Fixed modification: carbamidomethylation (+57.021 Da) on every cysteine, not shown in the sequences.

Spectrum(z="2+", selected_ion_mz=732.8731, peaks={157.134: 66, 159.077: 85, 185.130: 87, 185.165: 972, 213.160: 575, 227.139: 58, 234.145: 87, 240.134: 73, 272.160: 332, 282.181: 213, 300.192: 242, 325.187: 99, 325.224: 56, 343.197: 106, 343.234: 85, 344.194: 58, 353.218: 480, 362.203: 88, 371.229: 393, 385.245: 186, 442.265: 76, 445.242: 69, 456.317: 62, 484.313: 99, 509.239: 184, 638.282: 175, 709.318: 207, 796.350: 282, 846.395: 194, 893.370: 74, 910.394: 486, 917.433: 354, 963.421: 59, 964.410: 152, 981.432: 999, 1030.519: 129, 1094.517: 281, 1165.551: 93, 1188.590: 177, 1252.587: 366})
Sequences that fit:
1) LVSAIANSAEM[Oxidation]QSK (0.99)
Mods: oxidation on M11 | Molecular formula: C60H105N17O23S | Monoisotopic mass: 1463.7290 Da | Matched intensity: 94% | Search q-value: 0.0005 | Protein's organism: Burkholderia thailandensis | Observed mass: 1463.732 Da | Order not shown by the fragments: L1-V2, S13-K14
Peak annotations:
- 234.145: y2
- 362.203: y3
- 509.239: y4
- 638.282: y5
- 709.318: y6
- 796.350: y7
- 910.394: y8
- 981.432: y9
- 1094.517: y10
- 1165.551: y11
- 1252.587: y12
- 213.160: b2
- 300.192: b3
- 371.229: b4
- 484.313: b5
- 344.194: y3-H2O
- 445.242: y4-CH4SO
- 846.395: y8-CH4SO
- 893.370: y8-NH3
- 917.433: y9-CH4SO
- 963.421: y9-H2O
- 964.410: y9-NH3
- 1030.519: y10-CH4SO
- 1188.590: y12-CH4SO
- 282.181: b3-H2O
- 353.218: b4-H2O
- 185.165: a2
- 343.234: a4
- 456.317: a5
- 157.134: AI-CO internal
- 159.077: SA internal
- 185.130: AI internal
- 272.160: SAI internal
- 343.197: SAIA internal

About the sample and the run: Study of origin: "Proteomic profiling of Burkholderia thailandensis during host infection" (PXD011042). Species listed for the study: Homo sapiens and Burkholderia thailandensis. The protein sample was treated with trypsin for digestion. The mass spectrometer used for acquisition was Q Exactive.